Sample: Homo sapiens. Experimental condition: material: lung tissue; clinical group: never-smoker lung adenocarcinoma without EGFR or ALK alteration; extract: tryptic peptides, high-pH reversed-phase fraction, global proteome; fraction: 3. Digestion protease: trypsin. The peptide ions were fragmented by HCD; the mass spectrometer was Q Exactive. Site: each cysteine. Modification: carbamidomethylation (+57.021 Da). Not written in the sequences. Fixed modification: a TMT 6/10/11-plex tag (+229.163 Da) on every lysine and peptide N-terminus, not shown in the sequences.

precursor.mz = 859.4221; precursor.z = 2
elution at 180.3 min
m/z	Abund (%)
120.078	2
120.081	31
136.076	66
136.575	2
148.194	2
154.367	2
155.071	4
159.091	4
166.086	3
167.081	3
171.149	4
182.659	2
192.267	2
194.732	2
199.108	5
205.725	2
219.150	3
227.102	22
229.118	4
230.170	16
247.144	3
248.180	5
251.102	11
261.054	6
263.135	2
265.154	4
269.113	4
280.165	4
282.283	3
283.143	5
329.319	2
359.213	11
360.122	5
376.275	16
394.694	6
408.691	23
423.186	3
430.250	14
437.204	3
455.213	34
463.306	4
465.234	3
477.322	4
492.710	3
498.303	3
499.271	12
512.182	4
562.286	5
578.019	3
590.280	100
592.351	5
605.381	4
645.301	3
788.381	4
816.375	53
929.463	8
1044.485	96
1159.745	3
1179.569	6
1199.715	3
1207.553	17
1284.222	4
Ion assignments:
- F immonium, 120.081
- Y immonium, 136.076
- y1, 166.086
- internal PE-CO, 199.108
- internal PE, 227.102
- internal LD, 229.118
- whole tag, 230.170
- y2-H2O, 247.144
- y2, 265.154
- b1, 359.213
- b2, 430.250
- internal PELD, 455.213
- a3, 562.286
- b3, 590.280
- a5, 788.381
- b5, 816.375
- b6, 929.463
- b7, 1044.485
- b8, 1207.553
Matches:
* EACPELDYFVVF | 99%
Chemical formula: C78[13C]4H117N14[15N]O23S; Calculated monoisotopic mass: 1716.8272 Da; Matched intensity: 72%; Bonds covered: 9 of 11; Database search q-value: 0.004; Species: Homo sapiens; Observed mass: 1716.830 Da; Order not shown by the fragments: P4-E5, F9-V10